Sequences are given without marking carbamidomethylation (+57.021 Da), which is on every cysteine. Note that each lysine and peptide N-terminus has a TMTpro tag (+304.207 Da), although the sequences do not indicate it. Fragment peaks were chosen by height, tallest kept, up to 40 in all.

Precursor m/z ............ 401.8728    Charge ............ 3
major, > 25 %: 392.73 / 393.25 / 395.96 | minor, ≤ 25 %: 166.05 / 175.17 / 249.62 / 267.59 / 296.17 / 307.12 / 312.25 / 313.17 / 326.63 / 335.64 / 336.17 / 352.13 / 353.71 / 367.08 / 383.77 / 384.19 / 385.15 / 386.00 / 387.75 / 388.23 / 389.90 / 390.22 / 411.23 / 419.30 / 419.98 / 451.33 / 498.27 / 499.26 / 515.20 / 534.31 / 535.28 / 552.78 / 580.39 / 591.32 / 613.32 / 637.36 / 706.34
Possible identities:
#1 NDGDSVHR, probability 99%
Modified residues: only the fixed ones
Theoretical neutral mass: 1202.5965 Da
Precursor error: +0.1 ppm
Intensity explained: 57%
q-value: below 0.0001
Protein match: succinate dehydrogenase (KY5_7431, A0A291QL66)
Protein's organism: Streptomyces formicae
Neutral mass: 1202.597 Da
Order not shown by the fragments: none
Ions assigned: {"y7++": 392.73, "precursor-H2O+++": 395.96, "y2": 312.25, "b2": 534.31, "y4": 498.27, "y6++": 335.64, "y4++": 249.62, "b1": 419.30, "b4": 706.34, "y3": 411.23, "y1": 175.17, "b3": 591.32, "y5": 613.32, "b2 13C": 535.28, "y4 13C": 499.26, "b4++": 353.71}

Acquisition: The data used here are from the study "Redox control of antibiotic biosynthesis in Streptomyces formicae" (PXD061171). The sample comes from Streptomyces formicae. Digestion enzyme: trypsin. Instrument used: Orbitrap Eclipse. Fragmentation used: CID. Fragment masses are of low resolution, good to about 0.5 m/z.